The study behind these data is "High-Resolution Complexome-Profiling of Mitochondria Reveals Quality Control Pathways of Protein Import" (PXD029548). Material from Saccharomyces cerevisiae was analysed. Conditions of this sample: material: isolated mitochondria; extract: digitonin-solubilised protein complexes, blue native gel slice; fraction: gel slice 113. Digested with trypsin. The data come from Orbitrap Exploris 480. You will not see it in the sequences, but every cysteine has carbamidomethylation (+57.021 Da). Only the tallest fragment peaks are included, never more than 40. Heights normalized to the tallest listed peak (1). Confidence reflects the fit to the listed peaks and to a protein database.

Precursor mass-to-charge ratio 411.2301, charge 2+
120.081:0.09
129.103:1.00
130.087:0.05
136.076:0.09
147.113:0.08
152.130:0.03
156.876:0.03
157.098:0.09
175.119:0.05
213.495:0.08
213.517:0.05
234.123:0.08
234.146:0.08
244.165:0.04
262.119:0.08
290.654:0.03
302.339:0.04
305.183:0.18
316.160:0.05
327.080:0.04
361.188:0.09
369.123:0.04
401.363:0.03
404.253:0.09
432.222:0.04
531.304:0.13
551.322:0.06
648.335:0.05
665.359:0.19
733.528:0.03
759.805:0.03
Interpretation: GVNFVASK [0.99]
Mods: none
Intensity explained: 73%
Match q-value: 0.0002
Residues whose order the peaks leave open: G1-V2
Peak assignments:
| m/z | ion |
|---|---|
| 120.081 | F immonium |
| 129.103 | a2+ |
| 130.087 | y1-NH3+ |
| 147.113 | y1+ |
| 157.098 | b2+ |
| 234.123 | NF-CO internal |
| 234.146 | y2+ |
| 262.119 | NF internal |
| 305.183 | y3+ |
| 361.188 | VNF internal |
| 404.253 | y4+ |
| 551.322 | y5+ |
| 648.335 | y6-NH3+ |
| 665.359 | y6+ |